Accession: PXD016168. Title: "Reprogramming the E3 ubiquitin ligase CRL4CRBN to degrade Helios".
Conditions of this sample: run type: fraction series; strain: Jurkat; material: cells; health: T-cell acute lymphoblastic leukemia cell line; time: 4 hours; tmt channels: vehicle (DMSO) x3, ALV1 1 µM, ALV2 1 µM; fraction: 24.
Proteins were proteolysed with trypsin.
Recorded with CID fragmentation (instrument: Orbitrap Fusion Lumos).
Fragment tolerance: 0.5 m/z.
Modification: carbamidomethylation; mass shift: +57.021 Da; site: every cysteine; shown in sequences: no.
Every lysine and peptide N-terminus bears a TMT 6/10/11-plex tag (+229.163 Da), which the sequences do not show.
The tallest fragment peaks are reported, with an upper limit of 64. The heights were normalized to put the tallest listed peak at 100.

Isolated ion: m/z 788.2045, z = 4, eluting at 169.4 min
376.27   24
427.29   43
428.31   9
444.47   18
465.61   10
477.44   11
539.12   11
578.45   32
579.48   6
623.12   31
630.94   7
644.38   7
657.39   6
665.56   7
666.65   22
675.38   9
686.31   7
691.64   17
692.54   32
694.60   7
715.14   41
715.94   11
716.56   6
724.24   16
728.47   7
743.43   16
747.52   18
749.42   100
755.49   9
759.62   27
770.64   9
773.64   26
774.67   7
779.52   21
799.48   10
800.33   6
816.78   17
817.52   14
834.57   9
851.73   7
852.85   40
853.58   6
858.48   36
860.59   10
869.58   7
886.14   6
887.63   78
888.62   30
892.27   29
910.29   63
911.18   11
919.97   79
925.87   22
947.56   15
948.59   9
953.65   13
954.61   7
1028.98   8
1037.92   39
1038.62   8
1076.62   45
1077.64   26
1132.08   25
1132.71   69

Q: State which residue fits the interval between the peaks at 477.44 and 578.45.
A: The match is threonine (T): gap 101.01, residue mass 101.05.

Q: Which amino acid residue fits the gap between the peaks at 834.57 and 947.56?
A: The peaks are 112.99 apart, matching leucine or isoleucine (L/I) with residue mass 113.08.

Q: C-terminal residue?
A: Lysine (K)

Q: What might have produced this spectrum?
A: M(+15.99)GTLVSLEPSSVASDVSKPVLTTK - near certain

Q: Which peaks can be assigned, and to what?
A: y1 = 376.27, y6++ = 444.47, y2 = 477.44, y3 = 578.45, y3 13C = 579.48, y7++ = 623.12, y8++ = 666.65, y4 = 691.64, b12-H2O++ = 715.14, b12++ = 724.24, b5 = 747.52, b13++ = 759.62, b6 = 834.57, y12++ = 852.85, b15++ = 860.59, y6-H2O = 869.58, y6 = 887.63, y6 13C = 888.62, b16++ = 910.29, b7 = 947.56, b7 13C = 948.59, b17++ = 953.65, y16++ = 1037.92, b8 = 1076.62, b8 13C = 1077.64, b18++ = 1132.08

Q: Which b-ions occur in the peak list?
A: b5, b6, b7, b8, b12, b13, b15, b16, b17 and b18.

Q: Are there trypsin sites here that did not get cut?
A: No site was missed.

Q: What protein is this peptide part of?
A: Proteasome assembly chaperone 3 (PSMG3, Q9BT73), residues 42 to 65.